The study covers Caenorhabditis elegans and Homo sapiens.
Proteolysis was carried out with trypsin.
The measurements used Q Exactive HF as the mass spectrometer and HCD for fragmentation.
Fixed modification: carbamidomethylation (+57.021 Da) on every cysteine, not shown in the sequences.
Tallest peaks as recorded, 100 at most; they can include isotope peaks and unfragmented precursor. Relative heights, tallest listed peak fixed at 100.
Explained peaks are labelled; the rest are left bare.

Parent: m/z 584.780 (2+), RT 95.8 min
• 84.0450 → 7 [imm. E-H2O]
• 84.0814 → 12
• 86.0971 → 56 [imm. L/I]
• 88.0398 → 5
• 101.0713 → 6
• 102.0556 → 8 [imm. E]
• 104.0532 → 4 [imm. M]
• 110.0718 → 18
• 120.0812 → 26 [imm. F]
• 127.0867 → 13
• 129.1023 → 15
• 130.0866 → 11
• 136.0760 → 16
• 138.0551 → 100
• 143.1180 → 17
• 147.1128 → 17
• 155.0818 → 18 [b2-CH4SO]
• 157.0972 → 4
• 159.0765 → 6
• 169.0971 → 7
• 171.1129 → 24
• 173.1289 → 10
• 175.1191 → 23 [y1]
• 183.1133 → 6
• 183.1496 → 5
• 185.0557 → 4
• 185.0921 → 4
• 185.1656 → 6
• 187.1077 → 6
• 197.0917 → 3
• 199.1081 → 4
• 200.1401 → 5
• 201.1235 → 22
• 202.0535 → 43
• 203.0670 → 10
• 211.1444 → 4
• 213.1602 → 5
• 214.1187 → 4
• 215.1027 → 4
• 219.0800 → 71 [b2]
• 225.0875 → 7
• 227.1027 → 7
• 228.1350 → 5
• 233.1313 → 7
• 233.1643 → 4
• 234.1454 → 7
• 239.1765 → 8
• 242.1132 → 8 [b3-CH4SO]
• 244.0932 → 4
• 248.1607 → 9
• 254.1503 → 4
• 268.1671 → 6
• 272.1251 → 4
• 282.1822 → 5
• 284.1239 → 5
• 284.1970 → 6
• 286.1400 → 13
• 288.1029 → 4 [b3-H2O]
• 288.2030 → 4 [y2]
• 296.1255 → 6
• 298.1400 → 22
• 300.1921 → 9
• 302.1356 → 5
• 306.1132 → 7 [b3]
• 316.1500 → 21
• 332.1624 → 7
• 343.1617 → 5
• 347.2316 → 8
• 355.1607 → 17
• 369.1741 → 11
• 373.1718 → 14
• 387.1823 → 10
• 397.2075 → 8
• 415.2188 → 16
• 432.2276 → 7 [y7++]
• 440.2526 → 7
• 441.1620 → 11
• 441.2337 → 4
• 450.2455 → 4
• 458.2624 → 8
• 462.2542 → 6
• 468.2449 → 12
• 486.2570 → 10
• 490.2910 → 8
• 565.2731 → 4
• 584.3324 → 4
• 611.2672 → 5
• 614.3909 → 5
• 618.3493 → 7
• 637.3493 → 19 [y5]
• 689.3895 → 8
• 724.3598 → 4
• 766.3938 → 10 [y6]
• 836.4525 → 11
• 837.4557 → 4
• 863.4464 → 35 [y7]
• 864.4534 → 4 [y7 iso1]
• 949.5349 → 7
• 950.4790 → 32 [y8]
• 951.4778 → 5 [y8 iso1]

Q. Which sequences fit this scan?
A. AM(ox)SPEFAMLR
Reliability: firm
Alternative assignments: none

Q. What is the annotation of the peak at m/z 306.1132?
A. At m/z 306.1132 the ion is b3, which denotes the first 3 residues (AMS), charge 1+.

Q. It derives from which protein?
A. Membrane magnesium transporter (emc-5, E1B6R8, Caenorhabditis elegans), residues 98 to 107.